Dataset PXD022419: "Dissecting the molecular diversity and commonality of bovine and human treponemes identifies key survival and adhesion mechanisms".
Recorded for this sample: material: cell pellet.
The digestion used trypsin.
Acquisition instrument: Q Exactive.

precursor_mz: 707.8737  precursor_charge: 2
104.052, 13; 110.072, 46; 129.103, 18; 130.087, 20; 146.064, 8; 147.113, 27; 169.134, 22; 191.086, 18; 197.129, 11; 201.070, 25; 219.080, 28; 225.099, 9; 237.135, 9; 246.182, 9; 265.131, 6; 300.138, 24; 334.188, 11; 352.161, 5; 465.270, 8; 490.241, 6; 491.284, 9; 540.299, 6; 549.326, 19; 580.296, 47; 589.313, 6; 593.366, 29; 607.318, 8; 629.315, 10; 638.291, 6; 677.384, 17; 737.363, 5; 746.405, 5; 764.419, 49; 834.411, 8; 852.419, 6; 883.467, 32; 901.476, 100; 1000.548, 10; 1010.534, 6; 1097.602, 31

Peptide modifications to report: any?
No, nothing to report.

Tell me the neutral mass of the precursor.
The calculation (m/z − 1.00728) × 2 returns 1413.733 Da.

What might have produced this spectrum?
MSVPVHSSVSGTVK (99%)

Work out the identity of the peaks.
  104.052 M immonium
  110.072 H immonium
  129.103 y1-H2O
  130.087 y1-NH3
  147.113 y1
  169.134 VP-CO internal
  191.086 a2
  197.129 VP internal
  201.070 b2-H2O
  219.080 b2
  225.099 HS internal
  237.135 VH internal
  246.182 y2
  300.138 b3-H2O
  334.188 PVH internal
  491.284 y5
  540.299 y11-H2O 2+
  607.318 PVHSSV internal
  677.384 y7
  746.405 y8-H2O
  764.419 y8
  883.467 y9-H2O
  901.476 y9
  1000.548 y10
  1097.602 y11

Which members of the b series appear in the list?
b2.

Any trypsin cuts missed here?
Missed cleavages: none.